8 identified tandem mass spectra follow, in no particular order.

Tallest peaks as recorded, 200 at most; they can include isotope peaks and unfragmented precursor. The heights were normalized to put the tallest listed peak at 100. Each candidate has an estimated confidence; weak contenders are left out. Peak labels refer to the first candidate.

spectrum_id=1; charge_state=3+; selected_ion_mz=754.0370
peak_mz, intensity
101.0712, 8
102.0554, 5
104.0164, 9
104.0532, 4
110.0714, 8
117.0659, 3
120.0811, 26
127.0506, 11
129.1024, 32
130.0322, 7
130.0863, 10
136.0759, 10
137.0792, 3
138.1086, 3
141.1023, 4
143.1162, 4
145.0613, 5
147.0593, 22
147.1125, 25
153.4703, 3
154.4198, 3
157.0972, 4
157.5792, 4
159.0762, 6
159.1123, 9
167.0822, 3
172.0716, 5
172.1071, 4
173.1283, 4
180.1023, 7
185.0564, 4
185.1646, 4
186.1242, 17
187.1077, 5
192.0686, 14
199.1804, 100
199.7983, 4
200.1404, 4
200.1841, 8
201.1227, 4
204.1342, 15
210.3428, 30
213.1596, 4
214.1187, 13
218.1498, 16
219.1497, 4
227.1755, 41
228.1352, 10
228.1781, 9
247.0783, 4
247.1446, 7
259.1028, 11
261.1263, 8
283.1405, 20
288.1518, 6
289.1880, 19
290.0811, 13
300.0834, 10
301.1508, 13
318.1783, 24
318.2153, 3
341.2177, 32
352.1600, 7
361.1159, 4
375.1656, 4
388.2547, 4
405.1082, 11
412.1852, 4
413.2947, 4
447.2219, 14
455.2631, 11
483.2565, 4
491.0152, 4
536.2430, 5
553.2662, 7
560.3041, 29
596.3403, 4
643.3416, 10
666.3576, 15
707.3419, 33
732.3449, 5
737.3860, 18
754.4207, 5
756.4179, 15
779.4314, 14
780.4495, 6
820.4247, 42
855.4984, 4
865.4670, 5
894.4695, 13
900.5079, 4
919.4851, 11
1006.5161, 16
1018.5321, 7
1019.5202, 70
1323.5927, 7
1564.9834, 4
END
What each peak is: 147.1125 y1, 204.1342 y2, 318.1783 y3, 447.2219 y4, 560.3041 y5, 707.3419 y6, 820.4247 y7, 919.4851 y8, 1006.5161 y9, 227.1755 b2, 341.2177 b4, 455.2631 b6, 666.3576 b8, 779.4314 b9, 894.4695 b10, 129.1024 y1-H2O, 130.0863 y1-NH3, 186.1242 y2-H2O, 187.1077 y2-NH3, 301.1508 y3-NH3, 643.3416 y6-CH4SO, 855.4984 y8-CH4SO, 1323.5927 b14-H2O, 199.1804 a2, 159.0762 internal AS, 172.0716 internal NG, 185.1646 internal VL-CO, 200.1404 internal NI-CO, 213.1596 internal VL, 228.1352 internal NI, 261.1263 internal LM[+15.9949], 290.0811 internal DC[+71.0371], 361.1159 internal C[+71.0371]DA, 405.1082 internal DC[+71.0371]D, 102.0554 Imm-E, 104.0532 Imm-M, 200.1841 a2+i, 228.1781 b2+i
Top hit: LLGGGGPNIDC[+71.0371]DASVLM[+15.9949]LENGK
Match confidence: probable, 90%

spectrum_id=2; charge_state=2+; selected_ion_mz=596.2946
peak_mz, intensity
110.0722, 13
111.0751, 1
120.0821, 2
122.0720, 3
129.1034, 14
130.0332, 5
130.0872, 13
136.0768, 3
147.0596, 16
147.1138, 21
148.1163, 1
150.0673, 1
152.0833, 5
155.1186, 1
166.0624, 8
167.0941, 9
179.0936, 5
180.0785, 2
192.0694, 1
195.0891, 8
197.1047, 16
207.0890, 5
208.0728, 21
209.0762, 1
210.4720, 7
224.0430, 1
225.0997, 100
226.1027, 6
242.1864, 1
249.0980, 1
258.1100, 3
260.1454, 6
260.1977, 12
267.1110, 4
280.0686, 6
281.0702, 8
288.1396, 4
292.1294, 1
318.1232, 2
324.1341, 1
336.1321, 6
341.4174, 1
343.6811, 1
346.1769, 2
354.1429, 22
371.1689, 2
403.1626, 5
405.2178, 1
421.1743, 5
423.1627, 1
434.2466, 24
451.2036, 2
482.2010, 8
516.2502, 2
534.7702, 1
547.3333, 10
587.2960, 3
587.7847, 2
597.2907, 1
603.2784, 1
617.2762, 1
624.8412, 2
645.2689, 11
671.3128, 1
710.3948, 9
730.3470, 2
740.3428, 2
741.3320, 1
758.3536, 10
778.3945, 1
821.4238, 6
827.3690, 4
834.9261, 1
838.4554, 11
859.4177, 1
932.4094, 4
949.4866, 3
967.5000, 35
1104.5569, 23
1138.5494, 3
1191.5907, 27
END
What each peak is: 147.1138 y1, 260.1977 y2, 434.2466 y3, 547.3333 y4, 710.3948 y5, 838.4554 y6, 967.5000 y7, 1104.5569 y8, 225.0997 b2, 354.1429 b3, 482.2010 b4, 645.2689 b5, 758.3536 b6, 129.1034 y1-H2O, 130.0872 y1-NH3, 242.1864 y2-H2O, 821.4238 y6-NH3, 949.4866 y7-H2O, 207.0890 b2-H2O, 336.1321 b3-H2O, 740.3428 b6-H2O, 741.3320 b6-NH3, 371.1689 b6-NH3²⁺, 197.1047 a2, 617.2762 a5, 587.2960 p-H2O²⁺, 587.7847 p-NH3²⁺, 1191.5907 p, 249.0980 internal HE-H2O, 258.1100 internal EQ, 260.1454 internal LC[+71.0371]-CO, 267.1110 internal HE, 288.1396 internal LC[+71.0371], 292.1294 internal QY, 403.1626 internal EQY-H2O, 405.2178 internal QYL, 421.1743 internal EQY, 451.2036 internal YLC[+71.0371], 110.0722 Imm-H, 136.0768 Imm-Y, 111.0751 Imm-H+i, 148.1163 y1+i, 226.1027 b2+i
Top hit: SHEQYLC[+71.0371]LK
Match confidence: probable, 90%

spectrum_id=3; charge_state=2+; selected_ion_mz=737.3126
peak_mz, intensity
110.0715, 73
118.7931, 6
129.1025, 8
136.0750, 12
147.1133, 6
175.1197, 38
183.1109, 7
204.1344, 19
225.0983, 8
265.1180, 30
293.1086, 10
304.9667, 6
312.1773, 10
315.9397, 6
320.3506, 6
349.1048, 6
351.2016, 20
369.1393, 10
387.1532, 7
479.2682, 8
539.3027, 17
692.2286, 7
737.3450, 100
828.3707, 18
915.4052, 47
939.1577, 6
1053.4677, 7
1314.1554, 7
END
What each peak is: 175.1197 y1, 312.1773 y2, 539.3027 y4, 828.3707 y6, 915.4052 y7, 293.1086 b2, 265.1180 a2, 225.0983 internal HS, 110.0715 Imm-H, 136.0750 Imm-Y
Top hit: EYEHSC[+71.0371]DNLHR
Match confidence: probable, 90%

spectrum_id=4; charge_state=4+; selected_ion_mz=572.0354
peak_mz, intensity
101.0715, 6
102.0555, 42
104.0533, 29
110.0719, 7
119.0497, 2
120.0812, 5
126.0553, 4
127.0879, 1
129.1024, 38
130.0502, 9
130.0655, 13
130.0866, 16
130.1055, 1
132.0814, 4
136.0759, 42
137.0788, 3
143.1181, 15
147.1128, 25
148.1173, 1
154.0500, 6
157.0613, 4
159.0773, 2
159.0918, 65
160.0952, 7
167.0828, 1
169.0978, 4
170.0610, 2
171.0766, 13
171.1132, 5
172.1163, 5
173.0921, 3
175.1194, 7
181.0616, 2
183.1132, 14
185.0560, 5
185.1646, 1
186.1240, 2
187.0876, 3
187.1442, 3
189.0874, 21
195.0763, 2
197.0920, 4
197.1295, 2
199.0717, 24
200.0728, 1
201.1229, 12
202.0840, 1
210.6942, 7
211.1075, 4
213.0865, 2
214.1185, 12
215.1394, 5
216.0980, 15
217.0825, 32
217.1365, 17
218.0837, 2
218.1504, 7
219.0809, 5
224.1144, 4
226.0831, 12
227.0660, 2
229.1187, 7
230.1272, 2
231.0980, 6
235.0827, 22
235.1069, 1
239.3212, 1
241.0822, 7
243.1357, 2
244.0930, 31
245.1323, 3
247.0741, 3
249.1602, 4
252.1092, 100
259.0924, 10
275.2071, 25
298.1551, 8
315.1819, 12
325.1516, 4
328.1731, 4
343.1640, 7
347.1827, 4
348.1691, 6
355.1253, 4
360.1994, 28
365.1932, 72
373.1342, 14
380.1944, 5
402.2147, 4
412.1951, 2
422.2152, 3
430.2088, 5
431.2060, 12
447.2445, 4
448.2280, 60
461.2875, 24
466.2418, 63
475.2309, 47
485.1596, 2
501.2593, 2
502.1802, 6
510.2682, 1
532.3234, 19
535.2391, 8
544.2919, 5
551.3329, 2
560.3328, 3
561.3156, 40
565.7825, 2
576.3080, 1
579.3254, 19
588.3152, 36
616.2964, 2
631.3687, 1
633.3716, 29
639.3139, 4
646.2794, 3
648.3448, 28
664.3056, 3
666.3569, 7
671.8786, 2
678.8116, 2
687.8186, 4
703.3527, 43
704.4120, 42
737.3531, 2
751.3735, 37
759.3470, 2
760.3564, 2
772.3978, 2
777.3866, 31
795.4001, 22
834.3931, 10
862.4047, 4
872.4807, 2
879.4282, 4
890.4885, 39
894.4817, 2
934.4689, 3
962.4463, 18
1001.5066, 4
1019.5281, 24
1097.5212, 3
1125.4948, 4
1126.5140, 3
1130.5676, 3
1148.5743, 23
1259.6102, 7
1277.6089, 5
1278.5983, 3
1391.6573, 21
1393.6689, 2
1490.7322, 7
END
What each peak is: 147.1128 y1, 275.2071 y2, 461.2875 y3, 532.3234 y4, 633.3716 y5, 704.4120 y6, 890.4885 y7, 1019.5281 y8, 510.2682 y8²⁺, 1148.5743 y9, 1277.6089 y10, 639.3139 y10²⁺, 1391.6573 y11, 1490.7322 y12, 252.1092 b2, 365.1932 b3, 466.2418 b4, 579.3254 b5, 666.3569 b6, 795.4001 b7, 129.1024 y1-H2O, 130.0866 y1-NH3, 872.4807 y7-H2O, 501.2593 y8-H2O²⁺, 1130.5676 y9-H2O, 565.7825 y9-H2O²⁺, 1259.6102 y10-H2O, 687.8186 y11-NH3²⁺, 737.3531 y12-NH3²⁺, 235.0827 b2-NH3, 347.1827 b3-H2O, 348.1691 b3-NH3, 448.2280 b4-H2O, 561.3156 b5-H2O, 648.3448 b6-H2O, 777.3866 b7-H2O, 224.1144 a2, 551.3329 a5, 173.0921 internal AT, 183.1132 internal IS-H2O, 186.1240 internal VN-CO, 187.1442 internal IT-CO, 189.0874 internal SE-CO, 197.1295 internal IT-H2O, 199.0717 internal SE-H2O, 201.1229 internal IS, 211.1075 internal EV-H2O, 214.1185 internal VN, 215.1394 internal IT, 216.0980 internal NE-CO, 217.0825 internal SE, 226.0831 internal NE-H2O, 229.1187 internal EV, 231.0980 internal EE-CO, 241.0822 internal EE-H2O, 244.0930 internal NE, 259.0924 internal EE, 315.1819 internal WK, 325.1516 internal EVN-H2O, 343.1640 internal EVN, 355.1253 internal NEE-H2O, 373.1342 internal NEE, 430.2088 internal WATA, 502.1802 internal NEEE, 102.0555 Imm-E, 110.0719 Imm-H, 159.0918 Imm-W, 148.1173 y1+i, 160.0952 Imm-W+i, 200.0728 internal SE-H2O+i, 218.0837 internal SE+i
Top hit: NHITISEVNEEEWATAWKK
Match confidence: secure, 99%
Cleavages seen: 17 of 18

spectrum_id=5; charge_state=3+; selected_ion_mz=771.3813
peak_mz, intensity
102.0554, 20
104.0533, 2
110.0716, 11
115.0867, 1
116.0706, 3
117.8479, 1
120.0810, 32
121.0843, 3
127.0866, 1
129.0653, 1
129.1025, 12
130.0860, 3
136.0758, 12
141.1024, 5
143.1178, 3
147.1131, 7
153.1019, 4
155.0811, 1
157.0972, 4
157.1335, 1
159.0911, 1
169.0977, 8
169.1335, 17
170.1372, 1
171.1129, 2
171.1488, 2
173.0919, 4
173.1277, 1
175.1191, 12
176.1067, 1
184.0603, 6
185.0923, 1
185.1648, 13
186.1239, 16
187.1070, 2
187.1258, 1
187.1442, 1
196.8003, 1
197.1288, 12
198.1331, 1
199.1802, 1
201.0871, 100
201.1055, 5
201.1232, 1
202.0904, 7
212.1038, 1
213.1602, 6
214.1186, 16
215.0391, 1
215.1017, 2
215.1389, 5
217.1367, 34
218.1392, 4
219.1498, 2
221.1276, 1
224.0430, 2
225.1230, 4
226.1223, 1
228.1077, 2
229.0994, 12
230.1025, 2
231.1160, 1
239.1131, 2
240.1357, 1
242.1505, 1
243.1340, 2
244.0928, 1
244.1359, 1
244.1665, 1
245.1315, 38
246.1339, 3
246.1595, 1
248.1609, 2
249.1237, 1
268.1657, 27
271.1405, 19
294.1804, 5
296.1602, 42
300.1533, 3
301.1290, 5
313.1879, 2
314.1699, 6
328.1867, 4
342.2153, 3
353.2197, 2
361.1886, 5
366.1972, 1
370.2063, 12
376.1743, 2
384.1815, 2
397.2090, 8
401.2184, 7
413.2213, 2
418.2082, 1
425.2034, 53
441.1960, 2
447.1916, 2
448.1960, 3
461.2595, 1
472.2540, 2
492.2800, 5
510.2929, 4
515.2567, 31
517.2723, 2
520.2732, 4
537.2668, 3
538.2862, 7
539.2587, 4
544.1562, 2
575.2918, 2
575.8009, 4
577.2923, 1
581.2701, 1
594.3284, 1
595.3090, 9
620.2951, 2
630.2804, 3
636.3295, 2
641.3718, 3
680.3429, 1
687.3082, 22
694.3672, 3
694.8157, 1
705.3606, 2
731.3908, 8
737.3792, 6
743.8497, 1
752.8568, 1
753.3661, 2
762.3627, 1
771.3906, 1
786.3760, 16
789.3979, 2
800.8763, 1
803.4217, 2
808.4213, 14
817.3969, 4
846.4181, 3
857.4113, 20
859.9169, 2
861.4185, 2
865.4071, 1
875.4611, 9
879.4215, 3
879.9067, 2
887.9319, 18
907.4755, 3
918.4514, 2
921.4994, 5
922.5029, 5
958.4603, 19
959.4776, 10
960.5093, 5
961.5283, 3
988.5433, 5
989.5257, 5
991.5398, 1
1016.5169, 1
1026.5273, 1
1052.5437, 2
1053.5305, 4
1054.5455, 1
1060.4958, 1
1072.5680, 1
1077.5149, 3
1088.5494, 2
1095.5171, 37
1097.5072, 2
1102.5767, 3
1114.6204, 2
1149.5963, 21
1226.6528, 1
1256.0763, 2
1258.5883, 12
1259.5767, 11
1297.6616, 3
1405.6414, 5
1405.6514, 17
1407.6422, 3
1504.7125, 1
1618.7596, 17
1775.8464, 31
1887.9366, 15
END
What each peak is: 175.1191 y1, 401.2184 y3, 515.2567 y4, 630.2804 y5, 687.3082 y6, 786.3760 y7, 857.4113 y8, 958.4603 y9, 1095.5171 y10, 1258.5883 y11, 1405.6514 y12, 1504.7125 y13, 752.8568 y13²⁺, 1618.7596 y14, 887.9319 y16²⁺, 1887.9366 y17, 225.1230 b2, 296.1602 b3, 425.2034 b4, 538.2862 b5, 595.3090 b6, 808.4213 b8, 249.1237 y4-H2O²⁺, 1077.5149 y10-H2O, 539.2587 y10-H2O²⁺, 694.8157 y12-NH3²⁺, 743.8497 y13-H2O²⁺, 800.8763 y14-H2O²⁺, 879.4215 y16-NH3²⁺, 520.2732 b5-H2O, 577.2923 b6-H2O, 197.1288 a2, 268.1657 a3, 397.2090 a4, 510.2929 a5, 129.1025 internal GV-CO, 143.1178 internal IG-CO, 155.0811 internal TA-H2O, 157.0972 internal GV, 171.1129 internal IG, 173.0919 internal TA, 186.1239 internal VN-CO, 201.0871 internal AE, 212.1038 internal NP, 214.1186 internal VN, 215.1389 internal EI-CO, 239.1131 internal HT, 243.1340 internal EI, 271.1405 internal GVN, 300.1533 internal EIG, 301.1290 internal YH, 313.1879 internal VNV, 314.1699 internal LAE, 361.1886 internal NVF, 370.2063 internal GVNV, 448.1960 internal FYH, 102.0554 Imm-E, 110.0716 Imm-H, 120.0810 Imm-F, 136.0758 Imm-Y, 121.0843 Imm-F+i, 187.1258 internal VN-CO+i, 198.1331 a2+i, 202.0904 internal AE+i, 244.1359 internal EI+i
Top hit: (pyro)-QLAEIGVNVFYHTAVGDNPER
Match confidence: secure, 99%
Cleavages seen: 18 of 20

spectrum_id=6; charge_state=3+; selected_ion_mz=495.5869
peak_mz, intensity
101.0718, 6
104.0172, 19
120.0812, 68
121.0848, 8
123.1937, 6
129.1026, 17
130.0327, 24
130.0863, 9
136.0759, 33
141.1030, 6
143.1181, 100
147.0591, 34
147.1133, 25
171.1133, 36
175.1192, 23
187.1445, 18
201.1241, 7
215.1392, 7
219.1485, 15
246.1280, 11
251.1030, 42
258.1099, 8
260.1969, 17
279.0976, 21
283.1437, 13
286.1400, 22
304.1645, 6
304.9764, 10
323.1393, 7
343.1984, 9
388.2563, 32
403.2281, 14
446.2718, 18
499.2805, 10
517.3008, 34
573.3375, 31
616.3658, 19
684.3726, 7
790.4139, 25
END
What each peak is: 147.1133 y1, 260.1969 y2, 388.2563 y4, 517.3008 y5, 616.3658 y6, 790.4139 y7, 171.1133 b2, 286.1400 b3, 129.1026 y1-H2O, 130.0863 y1-NH3, 143.1181 a2, 251.1030 internal DY-CO, 258.1099 internal EGA, 279.0976 internal DY, 120.0812 Imm-F, 136.0759 Imm-Y, 121.0848 Imm-F+i
Top hit: GLDYFVC[+71.0371]VEGALK
Match confidence: probable, 90%

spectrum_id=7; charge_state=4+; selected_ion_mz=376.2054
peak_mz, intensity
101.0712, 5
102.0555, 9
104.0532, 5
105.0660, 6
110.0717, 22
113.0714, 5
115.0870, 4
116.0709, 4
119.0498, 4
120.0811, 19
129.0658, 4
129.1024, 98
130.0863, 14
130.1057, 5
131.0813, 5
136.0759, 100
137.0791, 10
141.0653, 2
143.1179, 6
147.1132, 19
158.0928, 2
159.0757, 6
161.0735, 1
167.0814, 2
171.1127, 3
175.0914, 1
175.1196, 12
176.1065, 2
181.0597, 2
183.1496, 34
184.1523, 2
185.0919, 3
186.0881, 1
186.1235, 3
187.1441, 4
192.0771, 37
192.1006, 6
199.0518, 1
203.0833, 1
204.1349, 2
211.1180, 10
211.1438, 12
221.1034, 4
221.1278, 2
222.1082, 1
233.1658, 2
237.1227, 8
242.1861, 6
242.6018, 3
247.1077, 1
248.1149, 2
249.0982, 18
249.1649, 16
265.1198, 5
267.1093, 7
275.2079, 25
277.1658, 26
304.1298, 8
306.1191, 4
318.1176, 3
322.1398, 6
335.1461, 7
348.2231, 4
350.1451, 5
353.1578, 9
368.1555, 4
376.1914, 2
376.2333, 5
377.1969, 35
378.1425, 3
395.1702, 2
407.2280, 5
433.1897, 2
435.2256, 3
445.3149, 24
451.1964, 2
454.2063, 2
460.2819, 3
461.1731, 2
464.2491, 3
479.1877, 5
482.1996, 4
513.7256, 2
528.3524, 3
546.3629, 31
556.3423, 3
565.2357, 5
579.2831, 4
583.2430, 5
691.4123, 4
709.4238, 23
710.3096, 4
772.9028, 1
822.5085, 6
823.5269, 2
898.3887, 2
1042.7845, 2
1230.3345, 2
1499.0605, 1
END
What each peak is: 147.1132 y1, 275.2079 y2, 445.3149 y4, 546.3629 y5, 709.4238 y6, 822.5085 y7, 460.2819 y8²⁺, 353.1578 b3, 482.1996 b4, 583.2430 b5, 129.1024 y1-H2O, 130.0863 y1-NH3, 528.3524 y5-H2O, 691.4123 y6-H2O, 335.1461 b3-H2O, 565.2357 b5-H2O, 454.2063 a4, 304.1298 internal YTG-H2O, 322.1398 internal YTG, 350.1451 internal HET-H2O, 368.1555 internal HET, 395.1702 internal QHE, 435.2256 internal LYTG, 101.0712 Imm-Q, 102.0555 Imm-E, 110.0717 Imm-H, 136.0759 Imm-Y, 130.1057 y1-H2O+i, 137.0791 Imm-Y+i
Top hit: SQHETPLYTGLKK
Match confidence: secure, 99%
Cleavages seen: 9 of 12

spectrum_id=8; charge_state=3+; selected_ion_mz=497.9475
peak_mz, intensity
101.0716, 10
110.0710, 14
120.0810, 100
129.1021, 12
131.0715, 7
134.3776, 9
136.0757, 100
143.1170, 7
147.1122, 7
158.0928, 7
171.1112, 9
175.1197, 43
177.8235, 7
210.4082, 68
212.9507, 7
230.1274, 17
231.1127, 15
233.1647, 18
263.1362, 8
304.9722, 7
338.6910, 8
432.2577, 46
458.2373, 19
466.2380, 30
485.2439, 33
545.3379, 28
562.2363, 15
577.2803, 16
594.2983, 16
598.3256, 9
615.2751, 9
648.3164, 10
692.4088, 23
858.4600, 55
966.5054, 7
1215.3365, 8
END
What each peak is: 175.1197 y1, 432.2577 y4, 545.3379 y5, 692.4088 y6, 485.2439 b5, 598.3256 b6, 158.0928 y1-NH3, 120.0810 Imm-F
Top hit: REAGAITTFIGTVR
Match confidence: probable, 90%
Cleavages seen: 6 of 13

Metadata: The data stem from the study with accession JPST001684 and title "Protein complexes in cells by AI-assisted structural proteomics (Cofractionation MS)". Material from Bacillus subtilis subsp. subtilis str. 168 was analysed. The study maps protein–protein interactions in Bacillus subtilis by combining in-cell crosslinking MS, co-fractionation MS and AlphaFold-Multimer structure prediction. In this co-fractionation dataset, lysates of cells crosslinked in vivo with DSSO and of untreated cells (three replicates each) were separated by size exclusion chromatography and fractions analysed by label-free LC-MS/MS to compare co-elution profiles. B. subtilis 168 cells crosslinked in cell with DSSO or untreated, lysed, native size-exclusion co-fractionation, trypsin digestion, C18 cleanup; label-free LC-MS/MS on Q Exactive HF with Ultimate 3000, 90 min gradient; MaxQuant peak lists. The peptides result from digestion with trypsin.